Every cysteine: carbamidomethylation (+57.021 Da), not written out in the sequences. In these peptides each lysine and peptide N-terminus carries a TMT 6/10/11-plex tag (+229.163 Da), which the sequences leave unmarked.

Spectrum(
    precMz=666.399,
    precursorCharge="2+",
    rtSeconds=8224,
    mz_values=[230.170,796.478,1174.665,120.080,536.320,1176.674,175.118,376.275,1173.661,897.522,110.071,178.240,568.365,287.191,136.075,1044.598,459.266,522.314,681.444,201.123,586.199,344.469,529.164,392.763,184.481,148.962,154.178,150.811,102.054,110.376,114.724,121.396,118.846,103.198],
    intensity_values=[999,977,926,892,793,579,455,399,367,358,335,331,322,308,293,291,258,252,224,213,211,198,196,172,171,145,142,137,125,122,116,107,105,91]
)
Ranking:
1) GPLALDTFLR [very high, 99%]
Mods: only the fixed ones | Calculated monoisotopic mass: 1330.7812 Da | Explained intensity: 48% | Bonds covered: 7 of 9 | Measured neutral mass: 1330.783 Da | Stretches of unproven order: P2-A4
Labelled peaks:
* 175.118 = y_1
* 536.320 = y_4
* 287.191 = b_1
* 568.365 = b_4
* 681.444 = b_5
* 796.478 = b_6
* 897.522 = b_7
* 1044.598 = b_8
* 120.080 = Imm-F
* 230.170 = tag ion

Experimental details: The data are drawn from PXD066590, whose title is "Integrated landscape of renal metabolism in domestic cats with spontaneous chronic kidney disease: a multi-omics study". Taxon: Felis catus. The sample: material: kidney medulla. Protease: trypsin. Instrument | Orbitrap Fusion Lumos.